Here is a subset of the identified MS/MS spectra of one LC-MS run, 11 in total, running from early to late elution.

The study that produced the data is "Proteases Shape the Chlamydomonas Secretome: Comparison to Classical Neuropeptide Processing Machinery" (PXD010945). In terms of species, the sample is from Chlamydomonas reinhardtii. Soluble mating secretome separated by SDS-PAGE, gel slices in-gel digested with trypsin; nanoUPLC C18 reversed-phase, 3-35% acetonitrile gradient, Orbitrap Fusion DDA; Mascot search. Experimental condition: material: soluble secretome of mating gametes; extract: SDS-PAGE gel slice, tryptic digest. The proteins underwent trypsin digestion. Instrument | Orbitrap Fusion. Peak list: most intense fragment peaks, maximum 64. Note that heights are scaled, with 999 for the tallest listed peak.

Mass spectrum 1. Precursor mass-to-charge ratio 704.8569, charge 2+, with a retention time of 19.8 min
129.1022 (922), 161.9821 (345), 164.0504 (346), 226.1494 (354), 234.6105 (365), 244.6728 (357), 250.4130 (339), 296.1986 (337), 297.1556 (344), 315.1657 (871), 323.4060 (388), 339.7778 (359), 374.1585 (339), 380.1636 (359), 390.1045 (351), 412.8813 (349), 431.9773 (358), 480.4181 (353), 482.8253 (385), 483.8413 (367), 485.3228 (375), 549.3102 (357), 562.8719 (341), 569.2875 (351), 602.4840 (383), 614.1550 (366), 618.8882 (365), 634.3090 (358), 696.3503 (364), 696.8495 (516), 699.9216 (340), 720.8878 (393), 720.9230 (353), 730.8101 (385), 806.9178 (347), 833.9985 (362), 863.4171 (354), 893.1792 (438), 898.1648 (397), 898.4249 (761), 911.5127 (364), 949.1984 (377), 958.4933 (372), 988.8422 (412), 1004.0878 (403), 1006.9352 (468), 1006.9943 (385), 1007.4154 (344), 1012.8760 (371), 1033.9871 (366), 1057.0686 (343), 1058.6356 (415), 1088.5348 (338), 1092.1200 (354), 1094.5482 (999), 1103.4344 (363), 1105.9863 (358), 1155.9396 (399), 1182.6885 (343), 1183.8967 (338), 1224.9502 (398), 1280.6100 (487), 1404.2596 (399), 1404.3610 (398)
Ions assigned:
y(6): 634.31
y(8) +YT: 898.42
y(10) +PV: 1094.55
y(12) +GE: 1280.61
b(3) +KGE: 315.17
y(1)-H2O: 129.10
b(3)-H2O: 297.16
Best candidate: KGEPVYTQTGSNK
Probability correct: 0.90
Calculated mass: 1407.6994 Da | Bonds covered: 4 of 12 | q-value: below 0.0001

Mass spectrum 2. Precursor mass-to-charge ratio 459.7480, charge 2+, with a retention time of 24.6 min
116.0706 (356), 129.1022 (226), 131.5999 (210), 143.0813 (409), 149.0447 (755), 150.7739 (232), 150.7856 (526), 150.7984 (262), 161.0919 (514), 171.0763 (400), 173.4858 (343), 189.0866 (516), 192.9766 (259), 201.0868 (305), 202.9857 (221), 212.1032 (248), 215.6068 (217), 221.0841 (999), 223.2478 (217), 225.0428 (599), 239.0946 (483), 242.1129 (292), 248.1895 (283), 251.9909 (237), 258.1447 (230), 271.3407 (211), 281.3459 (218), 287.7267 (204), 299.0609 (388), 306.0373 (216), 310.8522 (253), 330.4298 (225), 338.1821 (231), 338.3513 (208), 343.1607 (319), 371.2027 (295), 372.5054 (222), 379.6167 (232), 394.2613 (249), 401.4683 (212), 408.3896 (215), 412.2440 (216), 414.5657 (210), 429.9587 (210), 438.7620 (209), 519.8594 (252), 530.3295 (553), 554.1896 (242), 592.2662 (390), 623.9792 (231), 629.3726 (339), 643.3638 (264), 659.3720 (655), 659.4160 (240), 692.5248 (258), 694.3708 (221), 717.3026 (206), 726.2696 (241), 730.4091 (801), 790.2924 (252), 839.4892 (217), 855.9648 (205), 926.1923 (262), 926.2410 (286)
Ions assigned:
y(5): 530.33
y(6) +E: 659.37
y(7) +A: 730.41
b(2) +ST: 189.09
y(1)-H2O: 129.10
y(2)-NH3: 258.14
b(2)-H2O: 171.08
b(3)-H2O: 242.11
a(2): 161.09
Best candidate: STAEAALQK
Probability correct: 0.90
Calculated mass: 917.4818 Da | Bonds covered: 3 of 8 | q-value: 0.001 | Protein: TOG domain-containing protein (CHLRE_01g015600v5, A0A2K3E5R0) | Protein's organism: Chlamydomonas reinhardtii

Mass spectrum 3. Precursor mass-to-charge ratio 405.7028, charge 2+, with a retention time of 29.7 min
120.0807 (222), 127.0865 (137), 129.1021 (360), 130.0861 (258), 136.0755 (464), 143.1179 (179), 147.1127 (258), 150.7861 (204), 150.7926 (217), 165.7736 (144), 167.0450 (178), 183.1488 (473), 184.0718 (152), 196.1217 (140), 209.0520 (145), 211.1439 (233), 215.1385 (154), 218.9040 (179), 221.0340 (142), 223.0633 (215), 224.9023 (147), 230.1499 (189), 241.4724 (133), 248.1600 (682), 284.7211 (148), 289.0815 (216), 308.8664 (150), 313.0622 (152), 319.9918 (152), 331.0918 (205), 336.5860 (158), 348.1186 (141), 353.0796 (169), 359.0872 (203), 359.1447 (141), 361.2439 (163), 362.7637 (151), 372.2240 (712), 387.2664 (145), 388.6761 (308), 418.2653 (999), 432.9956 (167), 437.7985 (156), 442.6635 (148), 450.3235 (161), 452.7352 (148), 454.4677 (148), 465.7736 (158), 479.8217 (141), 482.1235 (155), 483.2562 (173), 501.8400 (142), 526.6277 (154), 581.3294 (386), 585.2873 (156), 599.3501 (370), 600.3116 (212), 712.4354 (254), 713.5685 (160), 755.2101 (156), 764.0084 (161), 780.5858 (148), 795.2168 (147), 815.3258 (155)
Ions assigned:
y(1) +K: 147.11
y(2) +T: 248.16
y(3) +I: 361.24
y(4) +G: 418.27
y(5) +Y: 581.33
y(1)-H2O: 129.10
y(1)-NH3: 130.09
y(2)-H2O: 230.15
imm(Y): 136.08
Best candidate: NDYGITK
Probability correct: 0.99
Calculated mass: 809.3919 Da | Bonds covered: 5 of 6 | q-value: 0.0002 | Protein: valine--tRNA ligase (CHLRE_12g537100v5, A0A2K3D577) | Protein's organism: Chlamydomonas reinhardtii

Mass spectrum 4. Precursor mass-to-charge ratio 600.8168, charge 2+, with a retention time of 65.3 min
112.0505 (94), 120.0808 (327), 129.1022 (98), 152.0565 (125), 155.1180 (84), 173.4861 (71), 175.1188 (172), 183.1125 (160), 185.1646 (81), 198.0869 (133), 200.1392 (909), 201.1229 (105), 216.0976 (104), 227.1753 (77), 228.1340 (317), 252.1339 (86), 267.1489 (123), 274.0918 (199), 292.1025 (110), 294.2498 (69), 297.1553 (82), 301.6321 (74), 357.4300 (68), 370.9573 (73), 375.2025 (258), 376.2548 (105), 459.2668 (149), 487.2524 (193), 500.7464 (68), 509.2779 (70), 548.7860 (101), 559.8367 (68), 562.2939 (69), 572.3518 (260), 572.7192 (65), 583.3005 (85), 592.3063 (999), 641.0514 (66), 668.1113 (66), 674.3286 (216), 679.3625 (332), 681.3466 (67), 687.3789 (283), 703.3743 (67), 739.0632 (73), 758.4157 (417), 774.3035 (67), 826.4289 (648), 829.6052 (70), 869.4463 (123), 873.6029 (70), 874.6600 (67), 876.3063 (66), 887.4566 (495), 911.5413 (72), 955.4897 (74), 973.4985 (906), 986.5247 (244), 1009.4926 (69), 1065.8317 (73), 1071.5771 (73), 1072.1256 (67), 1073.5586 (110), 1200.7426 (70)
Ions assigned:
y(3) +TKK: 376.25
y(6) +STD: 679.36
y(7) +F: 826.43
y(8) +F: 973.50
y(8)(2+): 487.25
b(2) +NL: 228.13
b(3) +F: 375.20
y(1)-H2O: 129.10
y(8)-H2O: 955.49
a(2): 200.14
prec-NH3(2+): 592.31
imm(F): 120.08
Best candidate: NLFFSTDTKK
Probability correct: 0.90
Calculated mass: 1199.6186 Da | Bonds covered: 4 of 9 | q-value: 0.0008

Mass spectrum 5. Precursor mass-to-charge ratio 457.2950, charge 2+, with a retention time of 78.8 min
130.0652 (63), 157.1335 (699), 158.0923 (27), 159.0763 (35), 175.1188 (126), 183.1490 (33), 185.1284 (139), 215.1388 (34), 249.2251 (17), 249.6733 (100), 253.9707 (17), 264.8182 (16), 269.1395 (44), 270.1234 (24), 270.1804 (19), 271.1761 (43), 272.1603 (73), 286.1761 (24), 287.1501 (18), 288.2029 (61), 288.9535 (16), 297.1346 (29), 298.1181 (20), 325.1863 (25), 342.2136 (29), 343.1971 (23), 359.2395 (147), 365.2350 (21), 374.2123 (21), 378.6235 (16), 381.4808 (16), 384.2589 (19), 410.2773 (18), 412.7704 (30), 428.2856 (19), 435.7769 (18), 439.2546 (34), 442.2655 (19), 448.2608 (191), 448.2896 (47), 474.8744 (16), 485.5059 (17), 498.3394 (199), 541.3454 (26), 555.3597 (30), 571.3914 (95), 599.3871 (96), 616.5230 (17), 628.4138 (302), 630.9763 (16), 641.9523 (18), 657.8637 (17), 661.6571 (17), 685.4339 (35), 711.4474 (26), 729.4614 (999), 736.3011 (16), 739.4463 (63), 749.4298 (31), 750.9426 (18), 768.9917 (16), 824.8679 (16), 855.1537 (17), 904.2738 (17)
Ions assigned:
y(1) +R: 175.12
y(2) +L: 288.20
y(3) +A: 359.24
y(5) +LV: 571.39
y(6) +G: 628.41
y(7) +T: 729.46
y(7)(2+): 365.24
b(2) +AI: 185.13
b(3) +T: 286.18
b(4) +G: 343.20
y(1)-NH3: 158.09
y(2)-NH3: 271.18
y(3)-NH3: 342.21
y(7)-H2O: 711.45
y(8)-H2O(2+): 412.77
b(4)-H2O: 325.19
a(2): 157.13
prec-H2O(2+): 448.29
int TG: 159.08
int IT: 215.14
int GLV: 270.18
int ITG: 272.16
Best candidate: AITGLVALR
Probability correct: 0.99
Calculated mass: 912.5757 Da | Bonds covered: 6 of 8 | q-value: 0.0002 | Protein: Alpha-amylase (CHLRE_08g385500v5, A0A2K3DID5) | Protein's organism: Chlamydomonas reinhardtii

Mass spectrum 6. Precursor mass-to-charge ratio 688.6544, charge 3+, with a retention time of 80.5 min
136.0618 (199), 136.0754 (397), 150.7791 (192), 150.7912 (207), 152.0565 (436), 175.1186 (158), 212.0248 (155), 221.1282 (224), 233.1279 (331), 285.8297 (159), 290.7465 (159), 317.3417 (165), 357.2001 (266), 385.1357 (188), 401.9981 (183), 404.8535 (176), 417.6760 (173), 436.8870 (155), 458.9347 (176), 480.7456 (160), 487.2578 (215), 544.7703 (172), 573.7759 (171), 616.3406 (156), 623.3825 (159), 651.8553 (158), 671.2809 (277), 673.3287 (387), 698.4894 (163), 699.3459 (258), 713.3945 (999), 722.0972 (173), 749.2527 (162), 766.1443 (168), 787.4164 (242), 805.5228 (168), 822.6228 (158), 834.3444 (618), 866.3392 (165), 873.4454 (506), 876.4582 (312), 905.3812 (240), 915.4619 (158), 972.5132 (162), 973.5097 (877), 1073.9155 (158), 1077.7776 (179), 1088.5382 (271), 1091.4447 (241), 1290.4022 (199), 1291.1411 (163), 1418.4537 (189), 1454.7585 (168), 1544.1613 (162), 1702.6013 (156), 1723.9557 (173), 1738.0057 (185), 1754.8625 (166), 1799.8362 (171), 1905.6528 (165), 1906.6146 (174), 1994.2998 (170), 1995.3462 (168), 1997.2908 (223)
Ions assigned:
y(1) +R: 175.12
y(5): 616.34
y(6) +P: 713.39
y(6)(2+): 357.20
y(7) +Y: 876.46
y(8) +P: 973.51
y(8)(2+): 487.26
y(9) +D: 1088.54
y(9)(2+): 544.77
b(6): 671.28
b(7) +Y: 834.34
b(7)(2+): 417.68
b(8) +A: 905.38
b(10) +AD: 1091.44
imm(Y): 136.08
Best candidate: HM(+15.99)DLSAYAADPYPNDLVR
Probability correct: 0.99
Calculated mass: 2062.9418 Da | Bonds covered: 9 of 17 | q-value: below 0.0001 | Protein: Uncharacterized protein (CHLRE_09g396438v5, A0A2K3DEL6) | Protein's organism: Chlamydomonas reinhardtii

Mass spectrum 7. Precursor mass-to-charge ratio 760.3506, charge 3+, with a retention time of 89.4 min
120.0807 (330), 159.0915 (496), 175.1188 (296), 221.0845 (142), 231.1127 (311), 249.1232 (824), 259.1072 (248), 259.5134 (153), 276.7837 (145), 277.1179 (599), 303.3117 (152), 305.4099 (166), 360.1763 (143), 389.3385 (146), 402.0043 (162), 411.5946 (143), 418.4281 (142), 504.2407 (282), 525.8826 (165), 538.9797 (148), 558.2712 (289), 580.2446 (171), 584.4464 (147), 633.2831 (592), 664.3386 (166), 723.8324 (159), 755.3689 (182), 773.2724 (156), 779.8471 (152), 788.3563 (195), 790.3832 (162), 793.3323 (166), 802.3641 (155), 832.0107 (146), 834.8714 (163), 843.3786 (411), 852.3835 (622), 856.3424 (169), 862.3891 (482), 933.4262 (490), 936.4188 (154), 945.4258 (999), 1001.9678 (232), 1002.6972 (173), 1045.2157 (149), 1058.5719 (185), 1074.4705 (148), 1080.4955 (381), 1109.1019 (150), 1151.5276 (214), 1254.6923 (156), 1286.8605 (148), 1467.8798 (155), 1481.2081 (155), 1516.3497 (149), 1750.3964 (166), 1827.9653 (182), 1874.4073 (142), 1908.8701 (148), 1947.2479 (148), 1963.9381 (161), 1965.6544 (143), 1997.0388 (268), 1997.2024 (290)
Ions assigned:
y(1) +R: 175.12
y(4) +EAE: 504.24
y(5) +E: 633.28
y(7) +TQ: 862.39
y(8) +A: 933.43
y(9) +F: 1080.50
y(10) +A: 1151.53
y(13)(2+) +GHT: 723.83
y(14)(2+) +E: 788.36
y(15)(2+) +Q: 852.38
y(16)(2+) +W: 945.43
y(17)(2+) +L: 1001.97
b(2) +EF: 277.12
y(14)-NH3(2+): 779.85
y(15)-H2O(2+): 843.38
y(16)-H2O(2+): 936.42
b(2)-H2O: 259.11
b(4)-H2O: 558.27
a(2): 249.12
imm(F): 120.08
imm(W): 159.09
Best candidate: EFLWQEGHTAFATQEEAER
Probability correct: 0.99
Calculated mass: 2278.0291 Da | Bonds covered: 12 of 18 | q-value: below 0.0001 | Protein: proline--tRNA ligase (CHLRE_10g429100v5, A0A2K3D9Q8) | Protein's organism: Chlamydomonas reinhardtii

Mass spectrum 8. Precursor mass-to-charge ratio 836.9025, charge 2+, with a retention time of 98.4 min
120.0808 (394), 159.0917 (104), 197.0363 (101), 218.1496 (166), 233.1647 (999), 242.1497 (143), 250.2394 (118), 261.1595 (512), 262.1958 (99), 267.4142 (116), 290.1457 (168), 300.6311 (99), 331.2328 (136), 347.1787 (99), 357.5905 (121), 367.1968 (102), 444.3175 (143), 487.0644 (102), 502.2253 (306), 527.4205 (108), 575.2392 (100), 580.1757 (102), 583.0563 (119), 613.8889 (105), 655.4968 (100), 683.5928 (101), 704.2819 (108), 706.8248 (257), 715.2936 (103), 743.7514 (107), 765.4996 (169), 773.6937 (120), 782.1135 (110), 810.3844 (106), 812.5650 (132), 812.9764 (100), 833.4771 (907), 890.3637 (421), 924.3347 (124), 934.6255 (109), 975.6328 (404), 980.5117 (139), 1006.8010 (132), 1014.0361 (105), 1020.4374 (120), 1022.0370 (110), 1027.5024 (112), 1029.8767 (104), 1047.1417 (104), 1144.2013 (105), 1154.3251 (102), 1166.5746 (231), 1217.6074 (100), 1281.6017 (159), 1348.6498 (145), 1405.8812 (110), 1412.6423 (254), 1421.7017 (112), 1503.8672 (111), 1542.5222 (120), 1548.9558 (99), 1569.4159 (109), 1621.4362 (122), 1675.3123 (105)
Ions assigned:
y(2) +AK: 218.15
y(3) +L: 331.23
y(4) +L: 444.32
y(7) +PEY: 833.48
y(8) +M(+15.99): 980.51
y(10) +GE: 1166.57
y(11) +D: 1281.60
y(12) +M: 1412.64
y(12)(2+): 706.82
b(2) +FI: 261.16
y(11)-CH4SO: 1217.61
y(12)-CH4SO: 1348.65
a(2): 233.16
imm(F): 120.08
Best candidate: FIMDGEM(+15.99)PEYLLAK
Probability correct: 0.99
Calculated mass: 1671.7888 Da | Bonds covered: 8 of 13 | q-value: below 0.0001 | Protein: Aconitase/3-isopropylmalate dehydratase large subunit alpha/beta/alpha domain-containing protein (CHLRE_01g004500v5, A8JG03) | Protein's organism: Chlamydomonas reinhardtii

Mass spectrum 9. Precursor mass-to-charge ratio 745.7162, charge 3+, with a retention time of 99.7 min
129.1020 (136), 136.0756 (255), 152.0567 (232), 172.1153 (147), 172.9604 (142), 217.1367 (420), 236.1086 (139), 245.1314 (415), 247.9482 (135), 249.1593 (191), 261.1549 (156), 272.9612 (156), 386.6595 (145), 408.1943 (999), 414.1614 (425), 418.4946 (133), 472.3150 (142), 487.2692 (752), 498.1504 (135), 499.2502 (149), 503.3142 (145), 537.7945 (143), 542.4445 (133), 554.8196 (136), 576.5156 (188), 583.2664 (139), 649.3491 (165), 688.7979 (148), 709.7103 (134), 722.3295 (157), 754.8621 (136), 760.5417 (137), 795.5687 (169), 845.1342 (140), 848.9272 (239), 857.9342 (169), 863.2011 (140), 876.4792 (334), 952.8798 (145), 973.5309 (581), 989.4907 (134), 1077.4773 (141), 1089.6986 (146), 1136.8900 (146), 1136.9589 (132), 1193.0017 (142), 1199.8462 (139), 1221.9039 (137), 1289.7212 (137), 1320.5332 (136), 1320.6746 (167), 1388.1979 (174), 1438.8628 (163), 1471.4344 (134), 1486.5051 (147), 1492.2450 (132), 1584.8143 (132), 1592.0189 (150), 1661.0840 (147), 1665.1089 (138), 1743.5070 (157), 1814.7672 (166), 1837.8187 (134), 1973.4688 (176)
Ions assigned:
y(2) +NK: 261.15
y(6): 649.35
y(9) +GGI: 876.48
y(10) +P: 973.53
y(10)(2+): 487.27
y(11)(2+) +T: 537.79
y(17)(2+): 857.93
b(2) +ML: 245.13
b(3) +Y: 408.19
y(1)-H2O: 129.10
y(17)-H2O(2+): 848.93
a(2): 217.14
int PSND: 414.16
int PGGISS: 499.25
imm(Y): 136.08
Best candidate: MLYIPSNDLNTPGGISSTLNK
Probability correct: 0.90
Calculated mass: 2234.1253 Da | Bonds covered: 8 of 20 | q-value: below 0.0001 | Protein: Uncharacterized protein (CHLRE_07g321400v5, A0A2K3DJ22) | Protein's organism: Chlamydomonas reinhardtii

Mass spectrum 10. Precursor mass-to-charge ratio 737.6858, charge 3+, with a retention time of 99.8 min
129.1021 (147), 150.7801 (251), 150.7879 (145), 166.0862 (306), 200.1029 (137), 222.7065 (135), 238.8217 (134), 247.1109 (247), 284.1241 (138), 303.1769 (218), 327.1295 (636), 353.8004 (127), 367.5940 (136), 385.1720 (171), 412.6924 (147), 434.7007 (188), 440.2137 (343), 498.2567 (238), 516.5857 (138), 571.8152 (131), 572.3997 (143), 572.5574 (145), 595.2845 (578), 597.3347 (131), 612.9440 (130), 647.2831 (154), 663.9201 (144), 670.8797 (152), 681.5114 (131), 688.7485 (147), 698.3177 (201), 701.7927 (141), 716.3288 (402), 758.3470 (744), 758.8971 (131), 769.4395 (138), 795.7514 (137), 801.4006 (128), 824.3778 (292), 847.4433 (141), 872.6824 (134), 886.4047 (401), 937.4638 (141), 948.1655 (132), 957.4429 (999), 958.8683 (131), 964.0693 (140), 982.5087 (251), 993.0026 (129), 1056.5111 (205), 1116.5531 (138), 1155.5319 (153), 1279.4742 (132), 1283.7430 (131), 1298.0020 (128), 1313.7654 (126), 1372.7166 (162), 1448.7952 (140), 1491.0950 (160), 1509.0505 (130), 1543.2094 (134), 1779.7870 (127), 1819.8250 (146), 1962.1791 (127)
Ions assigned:
y(2) +QR: 303.18
y(4) +YE: 595.28
y(5) +Y: 758.35
y(6) +Q: 886.40
y(7) +A: 957.44
y(8) +V: 1056.51
b(7): 716.33
b(11): 1155.53
y(6)-H2O(2+): 434.70
b(7)-H2O: 698.32
int PND: 327.13
int PGTE: 385.17
int LPND: 440.21
int PGTEL: 498.26
Best candidate: MSPGTELPNDLVAQYYEQR
Probability correct: 0.90
Calculated mass: 2210.0314 Da | Bonds covered: 7 of 18 | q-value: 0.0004 | Protein: NADH:flavin oxidoreductase/NADH oxidase N-terminal domain-containing protein (CHLRE_17g727300v5, A8J6R7) | Protein's organism: Chlamydomonas reinhardtii

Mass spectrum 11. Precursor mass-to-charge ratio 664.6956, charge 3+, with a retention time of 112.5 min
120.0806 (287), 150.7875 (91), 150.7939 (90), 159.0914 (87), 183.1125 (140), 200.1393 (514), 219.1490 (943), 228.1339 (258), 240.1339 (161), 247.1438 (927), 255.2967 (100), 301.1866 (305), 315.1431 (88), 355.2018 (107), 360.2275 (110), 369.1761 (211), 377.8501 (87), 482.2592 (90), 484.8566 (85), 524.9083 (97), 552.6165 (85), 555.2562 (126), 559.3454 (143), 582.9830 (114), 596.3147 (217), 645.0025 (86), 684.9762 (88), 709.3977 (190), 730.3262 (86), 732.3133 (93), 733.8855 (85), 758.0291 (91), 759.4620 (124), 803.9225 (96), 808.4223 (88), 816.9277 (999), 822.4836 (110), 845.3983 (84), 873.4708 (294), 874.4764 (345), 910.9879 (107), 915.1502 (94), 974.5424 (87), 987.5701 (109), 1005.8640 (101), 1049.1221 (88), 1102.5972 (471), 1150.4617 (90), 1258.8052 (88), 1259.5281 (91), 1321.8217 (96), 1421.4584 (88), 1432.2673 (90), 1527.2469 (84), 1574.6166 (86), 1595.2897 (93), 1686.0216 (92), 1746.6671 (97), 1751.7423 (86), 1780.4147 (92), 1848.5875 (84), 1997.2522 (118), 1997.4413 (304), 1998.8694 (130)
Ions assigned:
y(3) +PGK: 301.19
y(6) +ASH: 596.31
y(7) +L: 709.40
y(7)(2+): 355.20
y(8) +L: 822.48
y(15)(2+): 816.93
y(16)(2+) +L: 873.47
b(2) +FV: 247.14
b(3) +L: 360.23
a(2): 219.15
int PAA: 240.13
int WQ: 315.14
int PAAE: 369.18
int PAAEW: 555.26
imm(F): 120.08
imm(W): 159.09
Best candidate: FVLPAAEWQQLLASHPGK
Probability correct: 0.90
Calculated mass: 1991.0629 Da | Bonds covered: 6 of 17 | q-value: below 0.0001 | Protein: CMP/dCMP-type deaminase domain-containing protein (CHLRE_13g570550v5, A0A2K3CZM2) | Protein's organism: Chlamydomonas reinhardtii